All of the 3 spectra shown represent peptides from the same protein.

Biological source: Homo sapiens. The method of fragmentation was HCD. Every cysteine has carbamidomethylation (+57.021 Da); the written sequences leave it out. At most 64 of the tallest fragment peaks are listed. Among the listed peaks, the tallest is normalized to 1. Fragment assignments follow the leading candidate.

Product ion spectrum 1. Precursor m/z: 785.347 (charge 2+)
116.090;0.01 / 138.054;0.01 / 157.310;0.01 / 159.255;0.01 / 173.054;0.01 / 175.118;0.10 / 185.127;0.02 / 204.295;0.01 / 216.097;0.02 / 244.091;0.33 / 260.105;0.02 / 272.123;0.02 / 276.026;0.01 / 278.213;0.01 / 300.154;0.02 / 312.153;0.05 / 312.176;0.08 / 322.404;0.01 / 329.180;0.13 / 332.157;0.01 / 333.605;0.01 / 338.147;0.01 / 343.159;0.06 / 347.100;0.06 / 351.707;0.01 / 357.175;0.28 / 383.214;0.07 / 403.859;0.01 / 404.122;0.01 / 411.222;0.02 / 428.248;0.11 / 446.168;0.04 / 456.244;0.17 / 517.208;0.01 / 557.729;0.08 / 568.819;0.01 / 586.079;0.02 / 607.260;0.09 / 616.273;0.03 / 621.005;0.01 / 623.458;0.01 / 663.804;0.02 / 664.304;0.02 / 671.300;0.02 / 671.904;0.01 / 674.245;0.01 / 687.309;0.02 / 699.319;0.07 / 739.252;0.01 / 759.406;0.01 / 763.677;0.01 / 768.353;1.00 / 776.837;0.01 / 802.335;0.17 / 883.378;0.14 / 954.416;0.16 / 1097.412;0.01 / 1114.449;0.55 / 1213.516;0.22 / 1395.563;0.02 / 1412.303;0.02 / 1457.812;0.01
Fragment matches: 768.353 = y6; 1114.449 = y9; 244.091 = b3; 357.175 = b4; 1213.516 = y10; 456.244 = b5; 802.335 = b8; 954.416 = y8; 883.378 = y7; 329.180 = a4; 428.248 = a5; 175.118 = y1; 607.260 = y10 2+; 557.729 = y9 2+; 312.176 = y2; 383.214 = y3; 699.319 = y12 2+; 347.100 = internal CAD; 446.168 = internal VCAD; 616.273 = b6; 1395.563 = b13; 664.304 = y11 2+ M+1; 671.300 = y5; 687.309 = b7; 663.804 = y11 2+; 260.105 = internal VC; 300.154 = internal DAL; 185.127 = internal AL; 216.097 = a3; 173.054 = b2; 1097.412 = y9-NH3; 776.837 = precursor-NH3 2+
Hits:
1) GDALVCADPCQAHR, 99%

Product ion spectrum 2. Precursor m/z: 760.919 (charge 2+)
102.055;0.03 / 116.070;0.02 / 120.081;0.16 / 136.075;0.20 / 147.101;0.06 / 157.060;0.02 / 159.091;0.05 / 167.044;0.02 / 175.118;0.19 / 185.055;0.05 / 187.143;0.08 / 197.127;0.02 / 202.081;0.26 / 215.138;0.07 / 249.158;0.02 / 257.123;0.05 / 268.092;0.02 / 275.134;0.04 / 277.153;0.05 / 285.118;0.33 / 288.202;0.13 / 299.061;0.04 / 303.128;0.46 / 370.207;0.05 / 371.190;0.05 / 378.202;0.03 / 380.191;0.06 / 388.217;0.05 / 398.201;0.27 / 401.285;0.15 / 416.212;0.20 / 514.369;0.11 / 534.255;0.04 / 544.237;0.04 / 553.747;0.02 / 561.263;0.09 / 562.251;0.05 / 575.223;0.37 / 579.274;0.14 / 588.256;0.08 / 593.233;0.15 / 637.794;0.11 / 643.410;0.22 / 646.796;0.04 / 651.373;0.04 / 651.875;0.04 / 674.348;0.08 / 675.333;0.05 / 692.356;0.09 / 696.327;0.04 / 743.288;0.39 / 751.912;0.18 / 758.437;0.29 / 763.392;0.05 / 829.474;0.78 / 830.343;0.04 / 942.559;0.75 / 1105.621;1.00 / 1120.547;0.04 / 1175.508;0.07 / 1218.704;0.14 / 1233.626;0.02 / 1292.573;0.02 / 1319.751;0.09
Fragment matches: 1105.621 = y9; 829.474 = y7; 942.559 = y8; 303.128 = b3; 285.118 = b3-H2O; 758.437 = y6; 398.201 = b4-H2O; 202.081 = b2; 643.410 = y5; 136.075 = immonium Y; 416.212 = b4; 175.118 = y1; 751.912 = precursor-H2O 2+; 401.285 = y3; 1218.704 = y10; 579.274 = b5; 288.202 = y2; 514.369 = y4; 692.356 = b6; 1319.751 = y11; 561.263 = b5-H2O; 674.348 = b6-H2O; 187.143 = internal TL-CO; 215.138 = internal TL; 562.251 = b5-NH3; 185.055 = b2-NH3; 763.392 = b7; 388.217 = a4; 277.153 = internal LY; 675.333 = b6-NH3; 275.134 = a3; 1120.547 = b10; 651.875 = y11-H2O 2+ M+1; 651.373 = y11-H2O 2+; 102.055 = immonium E; 378.202 = internal TLY; 197.127 = internal TL-H2O; 249.158 = internal LY-CO; 1233.626 = b11
Hits:
1) SNTLYLADEIIIR, 99%

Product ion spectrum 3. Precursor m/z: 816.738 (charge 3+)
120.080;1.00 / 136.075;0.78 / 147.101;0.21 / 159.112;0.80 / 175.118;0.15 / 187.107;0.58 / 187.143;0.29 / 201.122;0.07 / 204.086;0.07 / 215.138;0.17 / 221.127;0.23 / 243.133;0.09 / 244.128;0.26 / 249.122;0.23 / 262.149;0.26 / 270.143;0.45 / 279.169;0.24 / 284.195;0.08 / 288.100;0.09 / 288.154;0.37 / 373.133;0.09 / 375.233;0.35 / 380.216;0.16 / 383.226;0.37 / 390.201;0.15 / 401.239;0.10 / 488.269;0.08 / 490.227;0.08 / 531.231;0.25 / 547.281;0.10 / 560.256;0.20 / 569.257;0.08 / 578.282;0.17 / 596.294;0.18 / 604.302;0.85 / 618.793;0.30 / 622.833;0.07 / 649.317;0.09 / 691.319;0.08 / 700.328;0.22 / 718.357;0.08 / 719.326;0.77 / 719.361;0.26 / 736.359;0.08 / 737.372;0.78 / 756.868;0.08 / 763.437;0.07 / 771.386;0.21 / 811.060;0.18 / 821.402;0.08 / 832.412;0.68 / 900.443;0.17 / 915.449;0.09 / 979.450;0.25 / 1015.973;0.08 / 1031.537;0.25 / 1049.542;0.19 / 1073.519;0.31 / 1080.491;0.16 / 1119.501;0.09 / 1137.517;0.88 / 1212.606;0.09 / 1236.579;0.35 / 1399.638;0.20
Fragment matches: 120.080 = immonium F; 1137.517 = y11; 604.302 = y6; 159.112 = a2; 136.075 = immonium Y; 719.326 = y7; 832.412 = y8; 187.107 = b2; 270.143 = b3-H2O; 383.226 = b4-H2O; 288.154 = b3; 375.233 = y3; 1236.579 = y12; 1073.519 = y11-CH4SO; 618.793 = y12 2+; 187.143 = internal TL-CO; 262.149 = y2; 1031.537 = b10-H2O; 979.450 = y9; 700.328 = y13 2+; 771.386 = b8-H2O; 560.256 = y11-H2O 2+; 1399.638 = y13; 1049.542 = b10; 811.060 = precursor-NH3 3+; 215.138 = internal TL; 1080.491 = y10; 175.118 = y1; 401.239 = b4; 547.281 = y5; 915.449 = y9-CH4SO; 1119.501 = y11-H2O; 1212.606 = b11; 569.257 = y11 2+; 488.269 = b5; 756.868 = y14 2+; 718.357 = b7; 821.402 = y15-H2O 2+; 490.227 = y9 2+; 1015.973 = y19-NH3 2+; 691.319 = y13-H2O 2+; 201.122 = internal VT
Hits:
1) SVTLSTEAFLYVGTM(ox)LDGGDLSR, 99%

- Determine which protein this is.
  Uromodulin (UMOD, P07911).

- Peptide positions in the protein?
  GDALVCADPCQAHR (165-178), SNTLYLADEIIIR (403-415), SVTLSTEAFLYVGTMLDGGDLSR (476-498).

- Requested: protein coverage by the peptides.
  50/640 residues (8%).